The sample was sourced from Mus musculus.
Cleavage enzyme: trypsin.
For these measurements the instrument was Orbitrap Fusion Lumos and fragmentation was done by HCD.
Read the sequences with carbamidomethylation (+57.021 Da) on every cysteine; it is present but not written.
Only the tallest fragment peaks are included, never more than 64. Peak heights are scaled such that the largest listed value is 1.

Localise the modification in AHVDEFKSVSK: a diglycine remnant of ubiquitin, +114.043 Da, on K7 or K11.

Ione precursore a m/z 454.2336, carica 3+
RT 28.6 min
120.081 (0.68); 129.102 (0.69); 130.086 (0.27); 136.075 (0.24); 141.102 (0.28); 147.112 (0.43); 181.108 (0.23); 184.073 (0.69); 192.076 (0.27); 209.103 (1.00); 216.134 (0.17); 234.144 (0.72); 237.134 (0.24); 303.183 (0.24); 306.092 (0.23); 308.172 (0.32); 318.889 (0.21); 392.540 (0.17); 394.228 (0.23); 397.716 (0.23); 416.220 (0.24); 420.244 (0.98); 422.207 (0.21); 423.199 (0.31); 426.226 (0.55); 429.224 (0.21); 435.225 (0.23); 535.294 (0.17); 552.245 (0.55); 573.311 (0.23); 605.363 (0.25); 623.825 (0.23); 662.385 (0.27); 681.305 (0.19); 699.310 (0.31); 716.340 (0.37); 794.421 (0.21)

y1 at 147.112, y2 at 234.144 and y4 at 420.244 will fit K7 but will not fit K11. K7 is the modified position, so the peptide reads AHVDEFK[GG]SVSK.

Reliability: confident, 99%
Interpreted peaks: 147.11 = y1, 234.14 = y2, 420.24 = y4, 662.39 = y5, 209.10 = b2, 308.17 = b3, 423.20 = b4, 552.25 = b5, 699.31 = b6, 129.10 = y1-18, 130.09 = y1-17, 216.13 = y2-18, 681.31 = b6-18, 181.11 = a2, 237.13 = int HV, 120.08 = Imm-F